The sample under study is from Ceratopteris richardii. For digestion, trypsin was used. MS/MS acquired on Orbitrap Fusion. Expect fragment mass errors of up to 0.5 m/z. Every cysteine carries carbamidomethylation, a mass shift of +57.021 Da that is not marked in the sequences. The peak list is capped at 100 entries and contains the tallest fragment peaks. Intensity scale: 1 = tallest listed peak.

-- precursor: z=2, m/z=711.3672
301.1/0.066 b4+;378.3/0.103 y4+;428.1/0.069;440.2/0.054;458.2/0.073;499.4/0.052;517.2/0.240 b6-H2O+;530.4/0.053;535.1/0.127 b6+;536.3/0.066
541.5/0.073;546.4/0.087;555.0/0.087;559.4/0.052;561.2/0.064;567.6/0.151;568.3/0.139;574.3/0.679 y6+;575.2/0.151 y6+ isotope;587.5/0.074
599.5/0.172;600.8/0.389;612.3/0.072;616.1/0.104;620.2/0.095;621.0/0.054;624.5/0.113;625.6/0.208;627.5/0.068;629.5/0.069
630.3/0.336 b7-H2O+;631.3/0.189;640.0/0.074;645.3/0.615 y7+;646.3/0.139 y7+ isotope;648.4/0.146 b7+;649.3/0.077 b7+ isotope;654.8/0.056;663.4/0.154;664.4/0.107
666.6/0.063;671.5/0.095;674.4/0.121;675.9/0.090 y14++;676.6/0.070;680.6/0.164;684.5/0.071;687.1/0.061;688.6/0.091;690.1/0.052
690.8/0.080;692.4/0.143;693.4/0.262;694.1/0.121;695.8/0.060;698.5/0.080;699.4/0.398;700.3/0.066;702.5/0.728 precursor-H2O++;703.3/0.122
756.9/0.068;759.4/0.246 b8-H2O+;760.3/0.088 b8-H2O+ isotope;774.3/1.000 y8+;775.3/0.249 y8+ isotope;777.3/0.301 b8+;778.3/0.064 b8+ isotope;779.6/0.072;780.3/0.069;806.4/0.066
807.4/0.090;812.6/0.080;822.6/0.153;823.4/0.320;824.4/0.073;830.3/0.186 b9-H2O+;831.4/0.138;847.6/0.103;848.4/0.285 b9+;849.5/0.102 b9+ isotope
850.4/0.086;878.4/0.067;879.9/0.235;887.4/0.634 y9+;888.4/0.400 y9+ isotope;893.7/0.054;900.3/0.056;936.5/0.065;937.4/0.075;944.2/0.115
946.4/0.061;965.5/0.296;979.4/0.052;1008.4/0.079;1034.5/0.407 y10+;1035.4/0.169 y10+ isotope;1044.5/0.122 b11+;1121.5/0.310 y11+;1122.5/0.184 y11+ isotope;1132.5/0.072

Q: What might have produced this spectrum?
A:
1. ATGASFLEAPVSGSK (very strong)

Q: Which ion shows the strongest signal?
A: The ion y8+ accounts for m/z 774.3: the last 8 residues (EAPVSGSK), charge 1+.

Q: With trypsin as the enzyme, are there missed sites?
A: Missed cleavages: none.

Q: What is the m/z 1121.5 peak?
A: mz=1121.5; ion=y11+; description=the last 11 residues (SFLEAPVSGSK), charge 1+

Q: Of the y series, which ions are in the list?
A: y4, y6, y7, y8, y9, y10, y11 and y14.